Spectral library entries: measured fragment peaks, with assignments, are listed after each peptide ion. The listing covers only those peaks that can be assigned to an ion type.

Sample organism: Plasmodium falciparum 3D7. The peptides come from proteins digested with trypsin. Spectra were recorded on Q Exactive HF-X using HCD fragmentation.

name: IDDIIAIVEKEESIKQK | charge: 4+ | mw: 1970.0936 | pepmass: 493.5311
#peak_mz;Height;ion
157.134;297;internal IA-CO
185.129;377;internal IA
201.124;999;a2
229.119;394;b2
231.061;185;internal DD
258.145;245;y2-NH3
316.151;91;a3
342.203;85;internal DII
344.146;498;b3
403.266;129;y3
429.232;145;a4
457.230;171;b4
609.346;203;y10^2
665.885;176;y11^2
701.402;326;y12^2
757.944;218;y13^2
758.445;227;y13^2 M+1
861.467;202;y7
972.526;48;y8-NH3
989.559;113;y8
1118.608;195;y9
Reliability: 99%